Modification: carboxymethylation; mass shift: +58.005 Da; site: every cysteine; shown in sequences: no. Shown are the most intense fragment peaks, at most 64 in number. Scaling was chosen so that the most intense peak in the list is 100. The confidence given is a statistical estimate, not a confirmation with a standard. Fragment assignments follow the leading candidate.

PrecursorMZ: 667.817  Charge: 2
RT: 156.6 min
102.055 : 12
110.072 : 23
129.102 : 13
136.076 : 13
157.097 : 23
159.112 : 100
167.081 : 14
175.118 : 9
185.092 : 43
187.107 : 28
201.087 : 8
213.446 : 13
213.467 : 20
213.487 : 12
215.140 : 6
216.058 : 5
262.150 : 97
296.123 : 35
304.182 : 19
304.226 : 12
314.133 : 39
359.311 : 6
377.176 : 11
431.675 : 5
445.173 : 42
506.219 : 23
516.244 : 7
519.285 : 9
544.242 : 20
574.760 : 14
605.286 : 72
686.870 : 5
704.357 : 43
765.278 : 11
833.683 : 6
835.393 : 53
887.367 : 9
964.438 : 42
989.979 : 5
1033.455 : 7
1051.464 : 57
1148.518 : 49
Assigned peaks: y1+ at 175.12, y2+ at 262.15, y3+ at 377.18, y4+ at 506.22, y5+ at 605.29, y6+ at 704.36, y7+ at 835.39, y8+ at 964.44, y9+ at 1051.46, y10+ at 1148.52, y10++ at 574.76, b2+ at 187.11, y9-H2O+ at 1033.46, a2+ at 159.11, int. PS-CO at 157.10, int. PS-H2O at 167.08, int. PS at 185.09, int. PSE-H2O at 296.12, int. PSE at 314.13, int. PSEM at 445.17, int. PSEMV at 544.24, immonium E at 102.06
Suggested sequence: SVPSEMVVEDSR (confidence 0.99)
Elemental formula: C54H91N15O22S
Monoisotopic mass: 1333.6184 Da
Matched intensity: 80%
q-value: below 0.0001
From protein: Microtubule-associated protein (MAP2, A0A2R8P7U8)
Position in protein: 995-1006
Organism: Callithrix jacchus
Neutral mass: 1333.619 Da

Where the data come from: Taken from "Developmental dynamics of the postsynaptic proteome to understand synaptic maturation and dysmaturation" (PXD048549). The study's record names Callithrix jacchus and Mus musculus. Protein cleavage by trypsin. Measured on Q Exactive HF-X (HCD).